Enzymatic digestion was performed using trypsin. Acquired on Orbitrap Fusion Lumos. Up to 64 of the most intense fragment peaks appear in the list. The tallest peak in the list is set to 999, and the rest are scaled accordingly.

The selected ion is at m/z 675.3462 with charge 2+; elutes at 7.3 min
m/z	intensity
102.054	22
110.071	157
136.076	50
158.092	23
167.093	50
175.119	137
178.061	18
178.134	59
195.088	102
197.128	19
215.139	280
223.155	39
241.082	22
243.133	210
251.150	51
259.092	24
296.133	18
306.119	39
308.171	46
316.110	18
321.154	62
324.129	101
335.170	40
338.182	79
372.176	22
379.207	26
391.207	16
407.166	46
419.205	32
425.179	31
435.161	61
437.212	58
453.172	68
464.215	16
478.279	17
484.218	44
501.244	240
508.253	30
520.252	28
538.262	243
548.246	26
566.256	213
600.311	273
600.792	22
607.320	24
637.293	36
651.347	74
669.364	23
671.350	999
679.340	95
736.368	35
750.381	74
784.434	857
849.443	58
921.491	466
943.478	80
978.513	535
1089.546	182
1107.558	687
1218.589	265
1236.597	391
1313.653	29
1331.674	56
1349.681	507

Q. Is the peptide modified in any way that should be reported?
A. Nope.

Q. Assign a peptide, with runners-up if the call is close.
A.
1) IEEGHLAVYYR, probability 99%

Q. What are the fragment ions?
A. immonium E = 102.054, immonium H = 110.071, immonium Y = 136.076, y1-NH3+ = 158.092, GH-CO internal = 167.093, y1+ = 175.119, GH internal = 195.088, a2+ = 215.139, HL-CO internal = 223.155, EE-H2O internal = 241.082, b2+ = 243.133, HL internal = 251.150, EE internal = 259.092, EGH-H2O internal = 306.119, GHL internal = 308.171, EEG internal = 316.110, y2-NH3+ = 321.154, EGH internal = 324.129, y2+ = 338.182, b3+ = 372.176, GHLA internal = 379.207, EGHL internal = 437.212, EEGH internal = 453.172, y3-NH3+ = 484.218, y3+ = 501.244, a5+ = 538.262, b5-H2O+ = 548.246, b5+ = 566.256, y4+ = 600.311, a6+ = 651.347, y5+ = 671.350, b6+ = 679.340, b7+ = 750.381, y6+ = 784.434, b8+ = 849.443, y7+ = 921.491, y8+ = 978.513, y9-H2O+ = 1089.546, y9+ = 1107.558, y10-H2O+ = 1218.589, y10+ = 1236.597, precursor+ = 1349.681

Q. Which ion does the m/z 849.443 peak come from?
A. The signal at m/z 849.443 corresponds to b8+, namely the first 8 residues (IEEGHLAV), charge 1+.

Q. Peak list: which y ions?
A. y1, y2, y3, y4, y5, y6, y7, y8, y9 and y10.